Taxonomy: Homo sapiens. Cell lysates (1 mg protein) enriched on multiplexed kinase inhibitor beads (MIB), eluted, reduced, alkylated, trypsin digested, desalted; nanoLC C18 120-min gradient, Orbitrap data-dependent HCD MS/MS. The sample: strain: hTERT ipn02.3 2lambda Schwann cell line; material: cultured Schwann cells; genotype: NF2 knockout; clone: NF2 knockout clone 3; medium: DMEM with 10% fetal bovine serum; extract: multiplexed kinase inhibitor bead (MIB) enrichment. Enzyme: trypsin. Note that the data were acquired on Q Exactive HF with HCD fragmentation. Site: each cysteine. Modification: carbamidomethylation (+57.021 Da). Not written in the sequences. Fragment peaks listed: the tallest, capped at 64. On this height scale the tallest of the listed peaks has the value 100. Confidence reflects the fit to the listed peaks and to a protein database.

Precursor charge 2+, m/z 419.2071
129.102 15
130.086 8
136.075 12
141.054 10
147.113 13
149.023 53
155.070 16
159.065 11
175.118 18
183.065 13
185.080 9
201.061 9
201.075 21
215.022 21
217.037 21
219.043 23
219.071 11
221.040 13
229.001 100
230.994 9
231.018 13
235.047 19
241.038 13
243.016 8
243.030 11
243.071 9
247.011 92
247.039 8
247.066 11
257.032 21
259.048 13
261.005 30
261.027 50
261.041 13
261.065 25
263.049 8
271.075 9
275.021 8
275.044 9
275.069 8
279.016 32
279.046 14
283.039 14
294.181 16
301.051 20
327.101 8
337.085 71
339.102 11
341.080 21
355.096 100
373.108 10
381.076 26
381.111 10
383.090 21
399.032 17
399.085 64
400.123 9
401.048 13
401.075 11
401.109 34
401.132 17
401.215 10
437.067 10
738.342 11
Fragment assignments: y1 147.113, y2 294.181, y6 738.342, y1-H2O 129.102, y1-NH3 130.086
Possible identities:
1. VNNTDFK	tentative
Neutral mass: 836.400 Da